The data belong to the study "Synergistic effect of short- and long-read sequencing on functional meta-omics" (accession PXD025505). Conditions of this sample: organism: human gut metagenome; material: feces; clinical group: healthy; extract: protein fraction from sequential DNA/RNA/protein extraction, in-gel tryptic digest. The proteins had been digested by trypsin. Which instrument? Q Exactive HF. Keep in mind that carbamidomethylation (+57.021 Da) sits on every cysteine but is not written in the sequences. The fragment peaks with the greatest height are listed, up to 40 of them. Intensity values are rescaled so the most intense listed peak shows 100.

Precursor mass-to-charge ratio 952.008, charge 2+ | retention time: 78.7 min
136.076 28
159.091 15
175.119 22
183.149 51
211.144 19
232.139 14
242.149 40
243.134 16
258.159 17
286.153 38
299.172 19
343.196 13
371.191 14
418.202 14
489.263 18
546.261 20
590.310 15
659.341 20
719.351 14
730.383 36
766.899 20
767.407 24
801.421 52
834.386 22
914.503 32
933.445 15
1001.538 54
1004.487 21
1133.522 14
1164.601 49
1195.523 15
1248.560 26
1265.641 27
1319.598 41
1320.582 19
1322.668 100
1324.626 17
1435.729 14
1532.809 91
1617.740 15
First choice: AGLEPIGTYSLAALQNER
Reliability: 0.90
Next best: none found
Mods: none
Theoretical neutral mass: 1901.9847 Da
Explained intensity: 72%
Precursor neutral mass: 1902.001 Da
Order taken from the database: A1-L3, N16-E17
Annotation: imm(Y) = 136.08, y1 = 175.12, internal PI-CO = 183.15, internal PI = 211.14, b3 = 242.15, internal LE = 243.13, y2-H2O = 286.15, a4 = 343.20, b4 = 371.19, y3 = 418.20, y4 = 546.26, y5 = 659.34, y6 = 730.38, y14++ = 766.90, y14++ iso1 = 767.41, y7 = 801.42, y8 = 914.50, y9 = 1001.54, y10 = 1164.60, y11 = 1265.64, y12 = 1322.67, y13 = 1435.73, y14 = 1532.81